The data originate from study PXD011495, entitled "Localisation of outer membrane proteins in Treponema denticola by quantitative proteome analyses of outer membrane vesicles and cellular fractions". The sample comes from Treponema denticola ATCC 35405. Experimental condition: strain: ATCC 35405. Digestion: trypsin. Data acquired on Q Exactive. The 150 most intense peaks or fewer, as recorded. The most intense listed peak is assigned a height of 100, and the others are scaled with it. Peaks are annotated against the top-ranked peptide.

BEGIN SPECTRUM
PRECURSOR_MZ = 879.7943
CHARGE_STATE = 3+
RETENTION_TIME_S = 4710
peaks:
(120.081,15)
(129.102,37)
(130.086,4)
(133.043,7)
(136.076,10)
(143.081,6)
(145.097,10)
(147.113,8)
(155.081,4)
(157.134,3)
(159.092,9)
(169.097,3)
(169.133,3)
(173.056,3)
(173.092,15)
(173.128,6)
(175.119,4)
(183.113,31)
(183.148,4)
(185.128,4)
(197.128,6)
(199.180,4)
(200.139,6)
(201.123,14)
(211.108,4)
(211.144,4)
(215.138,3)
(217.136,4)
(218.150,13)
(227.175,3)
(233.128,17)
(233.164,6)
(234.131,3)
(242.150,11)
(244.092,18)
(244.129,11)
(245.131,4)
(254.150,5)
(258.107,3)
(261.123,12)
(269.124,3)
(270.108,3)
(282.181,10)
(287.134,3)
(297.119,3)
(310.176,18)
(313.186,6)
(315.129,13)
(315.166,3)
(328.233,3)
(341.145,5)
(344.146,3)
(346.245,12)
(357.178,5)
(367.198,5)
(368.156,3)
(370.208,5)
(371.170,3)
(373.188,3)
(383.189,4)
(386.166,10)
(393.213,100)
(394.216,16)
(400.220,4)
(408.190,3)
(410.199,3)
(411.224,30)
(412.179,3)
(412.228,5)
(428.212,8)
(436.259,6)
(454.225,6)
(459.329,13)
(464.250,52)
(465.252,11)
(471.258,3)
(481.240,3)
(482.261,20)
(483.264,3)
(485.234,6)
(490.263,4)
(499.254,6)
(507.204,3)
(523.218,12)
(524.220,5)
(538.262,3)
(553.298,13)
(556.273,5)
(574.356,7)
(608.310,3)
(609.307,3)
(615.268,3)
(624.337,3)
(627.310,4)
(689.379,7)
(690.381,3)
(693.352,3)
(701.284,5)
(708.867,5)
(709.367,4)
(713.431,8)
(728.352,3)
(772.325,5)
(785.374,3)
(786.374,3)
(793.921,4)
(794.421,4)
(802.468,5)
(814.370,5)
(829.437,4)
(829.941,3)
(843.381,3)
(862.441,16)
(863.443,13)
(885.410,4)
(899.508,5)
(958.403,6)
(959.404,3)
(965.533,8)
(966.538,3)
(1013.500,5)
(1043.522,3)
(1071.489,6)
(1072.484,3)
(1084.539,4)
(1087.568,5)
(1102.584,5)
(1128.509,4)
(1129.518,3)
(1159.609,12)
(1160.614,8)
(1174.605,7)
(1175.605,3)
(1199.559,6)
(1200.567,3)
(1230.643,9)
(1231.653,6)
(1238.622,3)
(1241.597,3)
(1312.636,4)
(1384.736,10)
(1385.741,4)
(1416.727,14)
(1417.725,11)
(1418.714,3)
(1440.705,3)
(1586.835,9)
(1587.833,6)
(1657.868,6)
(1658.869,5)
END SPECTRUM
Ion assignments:
* 129.102 = y1-H2O
* 130.086 = y1-NH3
* 136.076 = imm(Y)
* 143.081 = internal AA
* 145.097 = internal TA-CO
* 147.113 = y1
* 155.081 = internal TA-H2O
* 157.134 = internal AL-CO
* 159.092 = imm(W)
* 173.056 = internal DG
* 173.092 = internal TA
* 183.113 = a2
* 185.128 = internal AL
* 200.139 = y2-H2O
* 201.123 = y2-NH3
* 211.108 = b2
* 218.150 = y2
* 242.150 = internal GAL
* 244.092 = internal ADG
* 244.129 = internal TAA
* 245.131 = internal TAA isotope
* 258.107 = internal AAD
* 282.181 = a3
* 310.176 = b3
* 313.186 = internal GALA
* 315.129 = internal AADG
* 315.166 = internal TAAA
* 328.233 = y3-H2O
* 344.146 = internal IDD
* 346.245 = y3
* 357.178 = internal DGAL
* 393.213 = b4-H2O
* 394.216 = b4-H2O isotope
* 411.224 = b4
* 412.228 = b4 isotope
* 459.329 = y4
* 464.250 = b5-H2O
* 465.252 = b5-H2O isotope
* 482.261 = b5
* 483.264 = b5 isotope
* 553.298 = b6
* 574.356 = y5
* 624.337 = b7
* 689.379 = y6
* 690.381 = y6 isotope
* 708.867 = y12++
* 709.367 = y12++ isotope
* 793.921 = y14++
* 794.421 = y14++ isotope
* 802.468 = y7
* 829.437 = y15++
* 829.941 = y15++ isotope
* 965.533 = y8
* 966.538 = y8 isotope
* 1102.584 = y9
* 1159.609 = y10
* 1160.614 = y10 isotope
* 1230.643 = y11
* 1231.653 = y11 isotope
* 1416.727 = y12
* 1417.725 = y12 isotope
* 1586.835 = y14
* 1587.833 = y14 isotope
* 1657.868 = y15
* 1658.869 = y15 isotope
Peptide: (-17.03)-QVVTAAADGALAGIWAGHYIDDIKAK
Conf.: 0.99
Also possible: none
Precursor error: +0.5 ppm
Explained intensity: 63%
Backbone bonds with an ion: 20 of 25
Protein match: Thioredoxin reductase (trxB, Q73PQ4)
Location: 287-312
Probable second peptide in the scan: LTC(+57.02)PLSGMWPINTLR/2 at m/z 879.95, with y1 175.119, b2 215.138, y6 713.431, y7 899.508, y9 1087.568, y10 1174.605, y12 1384.736